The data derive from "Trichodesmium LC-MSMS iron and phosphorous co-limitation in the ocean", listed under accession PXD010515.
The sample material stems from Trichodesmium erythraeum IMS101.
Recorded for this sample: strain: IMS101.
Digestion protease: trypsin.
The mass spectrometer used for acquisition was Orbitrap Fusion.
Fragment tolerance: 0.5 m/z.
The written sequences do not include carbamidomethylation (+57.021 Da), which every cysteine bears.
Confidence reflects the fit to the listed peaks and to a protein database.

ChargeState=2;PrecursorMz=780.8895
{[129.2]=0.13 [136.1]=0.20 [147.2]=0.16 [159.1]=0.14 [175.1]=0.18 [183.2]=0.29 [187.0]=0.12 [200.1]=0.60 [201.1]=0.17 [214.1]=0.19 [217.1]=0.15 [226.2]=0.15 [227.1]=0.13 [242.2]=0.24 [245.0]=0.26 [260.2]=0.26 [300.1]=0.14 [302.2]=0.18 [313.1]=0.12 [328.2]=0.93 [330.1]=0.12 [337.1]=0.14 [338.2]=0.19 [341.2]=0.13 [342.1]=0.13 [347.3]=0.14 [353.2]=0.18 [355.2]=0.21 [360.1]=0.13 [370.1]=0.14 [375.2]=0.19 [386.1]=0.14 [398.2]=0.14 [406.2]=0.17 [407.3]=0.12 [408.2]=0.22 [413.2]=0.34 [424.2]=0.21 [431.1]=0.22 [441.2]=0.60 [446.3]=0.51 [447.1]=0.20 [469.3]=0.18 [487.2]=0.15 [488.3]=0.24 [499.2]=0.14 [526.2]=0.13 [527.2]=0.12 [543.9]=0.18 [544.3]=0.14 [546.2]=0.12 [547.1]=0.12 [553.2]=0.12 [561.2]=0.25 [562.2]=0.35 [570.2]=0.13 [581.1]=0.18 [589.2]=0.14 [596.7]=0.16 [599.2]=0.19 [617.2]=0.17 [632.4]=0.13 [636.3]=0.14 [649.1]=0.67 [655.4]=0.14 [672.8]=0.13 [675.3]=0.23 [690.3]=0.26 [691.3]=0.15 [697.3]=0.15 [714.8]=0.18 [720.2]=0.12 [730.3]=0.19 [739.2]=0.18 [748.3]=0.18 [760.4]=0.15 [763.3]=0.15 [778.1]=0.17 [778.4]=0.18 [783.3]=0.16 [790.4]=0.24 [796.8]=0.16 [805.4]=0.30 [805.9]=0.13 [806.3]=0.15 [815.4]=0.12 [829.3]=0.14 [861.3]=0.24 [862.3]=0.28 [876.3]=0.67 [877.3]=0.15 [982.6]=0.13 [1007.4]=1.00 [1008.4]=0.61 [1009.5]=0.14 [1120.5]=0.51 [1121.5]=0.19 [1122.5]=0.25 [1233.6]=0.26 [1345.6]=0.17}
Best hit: AQQLIMADEDWLK
Assignment confidence: high
Mods: none | Precursor mass error: -0.6 ppm | Explained intensity: 40% | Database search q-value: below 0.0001 | Protein's organism: Trichodesmium erythraeum | Order taken from the database: A1-Q2
Assigned peaks: 147.2 is y1; 260.2 is y2; 446.3 is y3; 561.2 is y4; 690.3 is y5; 805.4 is y6; 876.3 is y7; 1007.4 is y8; 1120.5 is y9; 1233.6 is y10; 200.1 is b2; 328.2 is b3; 441.2 is b4; 242.2 is y2-H2O; 544.3 is y4-NH3; 424.2 is b4-NH3; 300.1 is a3; 413.2 is a4; 159.1 is Imm-W; 447.1 is y3 iso1; 691.3 is y5 iso1; 877.3 is y7 iso1; 1008.4 is y8 iso1; 1121.5 is y9 iso1